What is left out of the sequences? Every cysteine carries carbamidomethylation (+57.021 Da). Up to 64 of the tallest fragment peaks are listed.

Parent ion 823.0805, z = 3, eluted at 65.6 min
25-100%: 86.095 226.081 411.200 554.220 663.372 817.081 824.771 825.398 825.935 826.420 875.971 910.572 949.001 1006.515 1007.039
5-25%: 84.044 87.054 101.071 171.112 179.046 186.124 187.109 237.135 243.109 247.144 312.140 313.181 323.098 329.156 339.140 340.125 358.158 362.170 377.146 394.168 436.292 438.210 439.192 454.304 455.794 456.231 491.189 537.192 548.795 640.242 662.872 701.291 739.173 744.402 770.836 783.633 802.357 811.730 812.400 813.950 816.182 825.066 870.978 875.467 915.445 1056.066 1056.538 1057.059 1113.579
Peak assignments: y8 910.57, y8^2 455.79, y12^2 662.87, y13^2 +Y 744.40, y14^2 +Y 825.94, y15^2 +V 875.47, y16^2 +F 949.00, y17^2 +D 1006.52, b2 +QN 243.11, b2-NH3 226.08, b3-H2O 339.14, b3-NH3 340.13, b4-H2O 438.21, b4-NH3 439.19, b5-NH3 554.22, b6-NH3 701.29, b13-NH3^2 770.84, a1 101.07, a3 329.16, precursor-H2O^3 817.08, internal LG 171.11, internal FV 247.14, internal VDF 362.17, immonium E-H2O 84.04, immonium L/I 86.10, immonium N 87.05, y12^2+i 663.37, y15^2+i 875.97
Leading candidate: QNNVDFVYYGGYHPELGLILR (prob. 0.90)
Molecular formula: C115H167N29O32 | Error: -5.5 ppm | Explained intensity: 50% | Bonds covered: 8 of 20 | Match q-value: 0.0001 | Neutral mass: 2466.220 Da

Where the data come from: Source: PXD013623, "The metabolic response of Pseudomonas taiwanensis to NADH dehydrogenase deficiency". In terms of species, the sample is from Pseudomonas taiwanensis. Experimental condition: strain: VLB120; material: cells. enzyme=trypsin. Instrument for these spectra: 6550 iFunnel Q-TOF LC/MS.